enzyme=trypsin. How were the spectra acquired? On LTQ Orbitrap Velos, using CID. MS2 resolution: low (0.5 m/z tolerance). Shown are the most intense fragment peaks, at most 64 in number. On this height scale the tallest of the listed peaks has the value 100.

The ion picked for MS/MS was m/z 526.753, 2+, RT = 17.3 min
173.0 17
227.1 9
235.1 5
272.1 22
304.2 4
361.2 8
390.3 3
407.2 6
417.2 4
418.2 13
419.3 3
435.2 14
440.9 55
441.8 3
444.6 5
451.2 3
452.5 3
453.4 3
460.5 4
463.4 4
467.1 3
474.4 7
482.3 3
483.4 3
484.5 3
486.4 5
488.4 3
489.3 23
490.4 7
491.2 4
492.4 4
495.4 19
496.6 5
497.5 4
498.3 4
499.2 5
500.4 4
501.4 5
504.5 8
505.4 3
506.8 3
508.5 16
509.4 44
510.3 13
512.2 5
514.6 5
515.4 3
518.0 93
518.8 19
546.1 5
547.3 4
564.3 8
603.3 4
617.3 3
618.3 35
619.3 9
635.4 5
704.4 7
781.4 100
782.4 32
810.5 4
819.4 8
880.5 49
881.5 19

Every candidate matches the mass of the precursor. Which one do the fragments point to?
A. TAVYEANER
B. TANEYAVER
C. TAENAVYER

Best fit: A
In terms of matched b and y ions, the counts are 12 for A, 5 for B and 5 for C.

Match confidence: 99%
Marked peaks: {"b_2": 173.0, "b_3": 272.1, "y_2": 304.2, "a_4": 407.2, "b_4-H2O": 417.2, "y_3": 418.2, "y_3 13C": 419.3, "b_4": 435.2, "y_7^2": 440.9, "y_4": 489.3, "y_4 13C": 490.4, "parent-H2O^2": 518.0, "b_5": 564.3, "b_6-H2O": 617.3, "y_5": 618.3, "y_5 13C": 619.3, "b_6": 635.4, "y_6": 781.4, "y_6 13C": 782.4, "y_7": 880.5, "y_7 13C": 881.5}